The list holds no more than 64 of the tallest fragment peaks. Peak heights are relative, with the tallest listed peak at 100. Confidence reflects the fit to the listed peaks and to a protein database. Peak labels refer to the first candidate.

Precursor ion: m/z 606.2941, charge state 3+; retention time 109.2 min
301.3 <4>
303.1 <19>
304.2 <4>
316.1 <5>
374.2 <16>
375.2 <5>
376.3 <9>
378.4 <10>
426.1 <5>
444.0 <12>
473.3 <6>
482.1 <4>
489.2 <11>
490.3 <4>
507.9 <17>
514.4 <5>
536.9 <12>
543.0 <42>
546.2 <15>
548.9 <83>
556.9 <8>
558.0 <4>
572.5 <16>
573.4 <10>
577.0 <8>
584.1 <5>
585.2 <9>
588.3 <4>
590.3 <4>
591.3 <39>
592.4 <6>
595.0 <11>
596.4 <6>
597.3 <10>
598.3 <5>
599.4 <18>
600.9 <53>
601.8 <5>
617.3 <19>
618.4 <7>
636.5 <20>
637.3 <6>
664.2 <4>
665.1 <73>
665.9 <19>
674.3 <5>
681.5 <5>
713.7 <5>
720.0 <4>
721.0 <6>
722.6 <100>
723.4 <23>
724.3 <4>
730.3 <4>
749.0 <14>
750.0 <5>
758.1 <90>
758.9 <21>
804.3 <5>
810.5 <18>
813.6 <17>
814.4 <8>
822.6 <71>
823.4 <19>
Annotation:
303.1 b(2)
374.2 b(3)
375.2 b(3) M+1
378.4 y(6)++
444.0 y(7)++ or y(12)+++
489.2 b(4)
490.3 b(4) M+1
507.9 y(8)++
546.2 b(5)
548.9 y(15)+++
572.5 y(9)++
599.4 y(5)
600.9 y(10)++
617.3 b(6)
618.4 b(6) M+1
636.5 y(11)++
665.1 y(12)++
674.3 b(7)
722.6 y(13)++
749.0 y(14)-H2O++
758.1 y(14)++
822.6 y(15)++
Call: [Acetyl]-MEADGAGEQMRPLLTR - 99%
PTMs: acetylation on the N-terminus
Calculated monoisotopic mass: 1815.8608 Da
Precursor mass error: -0.2 ppm
Matched intensity: 63%

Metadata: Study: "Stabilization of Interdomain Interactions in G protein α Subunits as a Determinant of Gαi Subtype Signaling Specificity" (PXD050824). The biological source of the sample is Homo sapiens. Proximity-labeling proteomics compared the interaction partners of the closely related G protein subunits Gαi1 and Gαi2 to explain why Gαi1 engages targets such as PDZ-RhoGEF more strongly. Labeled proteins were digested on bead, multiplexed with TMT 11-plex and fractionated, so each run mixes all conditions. On-bead tryptic digestion of proximity-labeled proteins, TMT 11-plex labeling, high-pH reversed-phase fractionation into eight fractions; nanoLC C18 50 cm, Orbitrap Fusion with multinotch SPS-MS3 quantitation. The digestion used trypsin. The measurements used Orbitrap Fusion as the mass spectrometer and CID for fragmentation. The fragment scans are low resolution (about ±0.5 m/z).